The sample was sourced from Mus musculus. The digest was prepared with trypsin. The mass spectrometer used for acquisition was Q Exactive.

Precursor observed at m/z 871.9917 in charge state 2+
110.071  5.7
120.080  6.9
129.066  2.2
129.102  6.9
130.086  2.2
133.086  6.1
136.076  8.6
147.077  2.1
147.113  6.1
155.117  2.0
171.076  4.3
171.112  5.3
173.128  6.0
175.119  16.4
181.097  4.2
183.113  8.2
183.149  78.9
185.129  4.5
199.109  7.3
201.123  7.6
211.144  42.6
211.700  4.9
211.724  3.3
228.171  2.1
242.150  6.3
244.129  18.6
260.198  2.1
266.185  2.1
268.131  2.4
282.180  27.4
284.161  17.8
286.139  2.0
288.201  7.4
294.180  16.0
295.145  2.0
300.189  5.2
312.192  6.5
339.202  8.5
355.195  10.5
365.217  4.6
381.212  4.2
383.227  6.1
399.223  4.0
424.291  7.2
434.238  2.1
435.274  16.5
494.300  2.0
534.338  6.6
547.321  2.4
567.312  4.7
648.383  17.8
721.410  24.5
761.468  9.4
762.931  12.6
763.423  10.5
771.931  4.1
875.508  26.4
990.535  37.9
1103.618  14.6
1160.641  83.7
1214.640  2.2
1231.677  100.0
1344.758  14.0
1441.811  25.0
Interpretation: LSTPIAGLDNINVFLR (confident)
Mods: none | Calculated monoisotopic mass: 1741.9727 Da | Error: -2.2 ppm | Share of listed intensity explained: 87% | Protein: LIM domain only 7 (Lmo7, A0AAQ4VMW3) | Residues: 63-78 | Species: Mus musculus | Order not fixed by the main ion series: L1-S2
Ions assigned: y11 (1231.68), y10 (1160.64), internal PI-28 (183.15), internal PI (211.14), y8 (990.54), internal PIA (282.18), y7 (875.51), y13 (1441.81), y13^2 (721.41), b3-18 (284.16), y5 (648.38), y3 (435.27), y1 (175.12), internal TPI-18 (294.18), y9 (1103.62), y12 (1344.76), y14-18^2 (762.93), y14-17^2 (763.42), y6 (761.47), internal PIAG (339.20), b2-18 (183.11), b2 (201.12), y2 (288.20), internal TP (199.11), F immonium (120.08), y4 (534.34), internal TPI (312.19), internal IAG (242.15), internal TPIA (383.23), a2 (173.13), internal GL (171.11), internal PIAGLD (567.31), internal IA (185.13), internal TP-18 (181.10), b4-18 (381.21), y14^2 (771.93), b4 (399.22), internal STP-18 (268.13), internal AG (129.07), y11-17 (1214.64), internal STP (286.14), b5-18 (494.30)